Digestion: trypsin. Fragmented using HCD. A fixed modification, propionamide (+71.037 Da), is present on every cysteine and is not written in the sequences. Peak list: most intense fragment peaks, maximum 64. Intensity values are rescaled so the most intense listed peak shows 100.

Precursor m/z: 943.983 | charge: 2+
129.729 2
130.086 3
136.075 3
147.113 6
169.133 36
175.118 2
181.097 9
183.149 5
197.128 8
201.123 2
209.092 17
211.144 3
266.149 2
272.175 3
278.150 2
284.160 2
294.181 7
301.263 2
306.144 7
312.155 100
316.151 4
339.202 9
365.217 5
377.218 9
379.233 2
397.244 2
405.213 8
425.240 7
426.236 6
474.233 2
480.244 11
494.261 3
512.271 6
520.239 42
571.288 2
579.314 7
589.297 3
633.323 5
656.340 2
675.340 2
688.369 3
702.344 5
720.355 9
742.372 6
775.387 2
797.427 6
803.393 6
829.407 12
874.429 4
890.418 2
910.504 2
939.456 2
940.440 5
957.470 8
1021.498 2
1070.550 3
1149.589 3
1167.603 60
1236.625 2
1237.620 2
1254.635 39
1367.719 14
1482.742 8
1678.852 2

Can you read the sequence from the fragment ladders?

The precursor sits at m/z 943.983 with charge 2+, so the neutral mass is 1885.951 Da.

The y ladder begins at 19.018 (water plus a proton) and is read from the C-terminus:
y1 147.113: +128.095 = K
y2 294.181: +147.068 = F
y3 365.217: +71.036 = A
y4 480.244: +115.027 = D
y5 579.314: +99.070 = V
y6 742.372: +163.058 = Y
y7 829.407: +87.035 = S
y8 957.470: +128.063 = Q
y9 1070.550: +113.080 = L/I
y10 1167.603: +97.053 = P
y11 1254.635: +87.032 = S
y12 1367.719: +113.084 = L/I
y13 1482.742: +115.023 = D
y15 1678.852: +196.110 = tentatively P + V, order unknown
End of the y ladder to MH+: 208.11 = tentatively A + H, order unknown

b ions, from the N-terminus, starting at a proton (1.007):
b2 209.092: +208.085 = tentatively A + H, order unknown
b3 306.144: +97.052 = P
b4 405.213: +99.069 = V
b5 520.239: +115.026 = D
b6 633.323: +113.084 = L/I
b7 720.355: +87.032 = S

The steps fix {208.085}PVDLSPLQSYVDAFK, where a mass stands for residues that they leave open. L stands for leucine or isoleucine, which have the same mass.

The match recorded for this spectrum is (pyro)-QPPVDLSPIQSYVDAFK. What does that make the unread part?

208.085: (pyro)-QP, 208.085 by calculation
Calculated mass 1885.946 Da; observed 1885.951 Da.

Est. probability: 0.99
Marked peaks: 312.155 internal-PVD; 1167.603 y10; 520.239 b5; 1254.635 y11; 169.133 internal-PV-CO; 209.092 b2; 1367.719 y12; 829.407 y7; 480.244 y4; 339.202 internal-PIQ; 181.097 a2; 377.218 a4; 720.355 b7; 1482.742 y13; 957.470 y8; 405.213 b4; 197.128 internal-PV; 306.144 b3; 425.240 internal-PVDL; 579.314 y5; 294.181 y2; 426.236 internal-SPIQ; 512.271 internal-PVDLS; 742.372 y6; 147.113 y1; 702.344 b7-H2O; 365.217 y3; 633.323 b6; 183.149 internal-PI-CO; 940.440 y8-NH3; 316.151 internal-DLS; 211.144 internal-PI; 130.086 y1-NH3; 688.369 internal-PIQSYV; 589.297 internal-PIQSY; 1070.550 y9; 136.075 imm Y; 1149.589 y10-H2O; 201.123 internal-LS; 278.150 a3; 939.456 y8-H2O; 1678.852 y15; 1237.620 y11-H2O isotope; 1236.625 y11-H2O